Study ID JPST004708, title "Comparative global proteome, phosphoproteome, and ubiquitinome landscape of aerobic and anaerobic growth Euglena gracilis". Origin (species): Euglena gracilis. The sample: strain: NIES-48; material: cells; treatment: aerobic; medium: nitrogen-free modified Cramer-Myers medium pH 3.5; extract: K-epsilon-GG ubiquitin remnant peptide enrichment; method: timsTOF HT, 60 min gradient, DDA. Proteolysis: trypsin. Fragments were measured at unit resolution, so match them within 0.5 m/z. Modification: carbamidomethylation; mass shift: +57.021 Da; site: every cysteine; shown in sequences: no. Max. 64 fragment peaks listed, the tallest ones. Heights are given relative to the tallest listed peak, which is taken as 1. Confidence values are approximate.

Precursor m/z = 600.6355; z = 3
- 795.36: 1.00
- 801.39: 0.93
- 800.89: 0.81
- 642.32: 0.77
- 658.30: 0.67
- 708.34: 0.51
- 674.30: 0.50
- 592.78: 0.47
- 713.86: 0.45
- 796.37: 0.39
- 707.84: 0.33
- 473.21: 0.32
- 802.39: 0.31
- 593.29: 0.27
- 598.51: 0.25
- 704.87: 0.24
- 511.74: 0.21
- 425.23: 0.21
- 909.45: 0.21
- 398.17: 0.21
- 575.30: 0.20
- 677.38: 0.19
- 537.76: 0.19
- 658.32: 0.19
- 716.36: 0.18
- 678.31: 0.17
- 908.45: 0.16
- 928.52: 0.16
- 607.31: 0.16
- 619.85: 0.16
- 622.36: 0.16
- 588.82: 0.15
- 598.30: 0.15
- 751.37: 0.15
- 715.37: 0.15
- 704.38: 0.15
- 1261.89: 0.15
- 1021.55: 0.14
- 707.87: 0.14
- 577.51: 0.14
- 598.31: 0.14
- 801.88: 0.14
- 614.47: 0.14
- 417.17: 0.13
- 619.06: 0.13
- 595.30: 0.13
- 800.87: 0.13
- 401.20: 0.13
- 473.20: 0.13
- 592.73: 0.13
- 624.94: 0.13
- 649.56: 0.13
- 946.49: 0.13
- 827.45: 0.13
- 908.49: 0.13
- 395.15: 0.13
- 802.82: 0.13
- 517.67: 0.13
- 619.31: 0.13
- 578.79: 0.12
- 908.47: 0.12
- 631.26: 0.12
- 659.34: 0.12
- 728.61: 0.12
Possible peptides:
- AQWMVYLIHNAPGGSR 99%
Formula: C81H122N24O21S; Theoretical neutral mass: 1798.8937 Da; Intensity explained: 38%; Backbone bonds with an ion: 9 of 15; Protein match: Wax ester synthase/diacylglycerol acyltransferase (WSD2, A0A1E1GJD2); Protein positions: 163-178; Observed mass: 1798.885 Da; Order not fixed by the main ion series: A1-Q2, N10-A11, P12-R16
Identified fragments: y8 2+ (398.17); y5 (473.21); y10 2+ (511.74); y11 2+ (592.78); b5-H2O (598.30); y12 2+ (642.32); y7 (658.30); y13 2+ (708.34); y8 (795.36); y8 13C (796.37); y14 2+ (801.39); y9 (908.45); y10 (1021.55)